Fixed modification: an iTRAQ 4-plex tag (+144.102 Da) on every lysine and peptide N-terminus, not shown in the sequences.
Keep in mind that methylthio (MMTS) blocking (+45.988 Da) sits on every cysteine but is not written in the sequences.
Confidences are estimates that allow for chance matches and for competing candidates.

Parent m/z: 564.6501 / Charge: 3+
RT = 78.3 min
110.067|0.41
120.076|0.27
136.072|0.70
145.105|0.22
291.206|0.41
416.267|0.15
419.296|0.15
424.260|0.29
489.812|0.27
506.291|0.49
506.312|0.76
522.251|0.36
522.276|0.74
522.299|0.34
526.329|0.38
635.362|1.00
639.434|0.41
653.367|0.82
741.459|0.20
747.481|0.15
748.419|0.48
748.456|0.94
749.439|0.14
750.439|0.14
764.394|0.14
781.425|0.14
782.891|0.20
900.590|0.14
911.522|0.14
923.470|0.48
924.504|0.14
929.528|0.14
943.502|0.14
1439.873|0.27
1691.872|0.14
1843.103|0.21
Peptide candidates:
* VYDLIYQFSQK	98%
Precursor error: +6.5 ppm
Matched intensity: 36%
Protein's organism: Arabidopsis thaliana
Measured neutral mass: 1690.928 Da
Stretches of unproven order: V1-D3, S9-K11
Annotated peaks:
110.067|0.41 = ?
120.076|0.27 = ?
136.072|0.70 = ?
145.105|0.22 = ?
291.206|0.41 = ?
416.267|0.15 = ?
419.296|0.15 = ?
424.260|0.29 = ?
489.812|0.27 = ?
506.291|0.49 = ?
506.312|0.76 = y3+
522.251|0.36 = ?
522.276|0.74 = b3+
522.299|0.34 = ?
526.329|0.38 = ?
635.362|1.00 = b4+
639.434|0.41 = ?
653.367|0.82 = y4+
741.459|0.20 = ?
747.481|0.15 = ?
748.419|0.48 = ?
748.456|0.94 = b5+
749.439|0.14 = ?
750.439|0.14 = ?
764.394|0.14 = ?
781.425|0.14 = y5+
782.891|0.20 = ?
900.590|0.14 = ?
911.522|0.14 = b6+
923.470|0.48 = ?
924.504|0.14 = ?
929.528|0.14 = ?
943.502|0.14 = ?
1439.873|0.27 = ?
1691.872|0.14 = ?
1843.103|0.21 = ?

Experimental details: The analysed material came from Arabidopsis thaliana. The study searched for proteins downstream of the ubiquitin-conjugating enzyme PHO2 in Arabidopsis roots. It used iTRAQ-labelled quantitative membrane proteomics, comparing wild type and the pho2 mutant under two phosphate growth conditions, with SCX-fractionated replicate sets. Root membrane proteins were digested with trypsin, labelled with iTRAQ 4-plex and fractionated by SCX. LC-MS/MS ran on a Waters Q-TOF Premier (replicate 1) or an AB SCIEX TripleTOF 5600 (replicates 2 and 3). Sample conditions: material: root; fraction: SCX fraction 48. Protein cleavage by trypsin. Mass spectrometer used: TripleTOF 5600.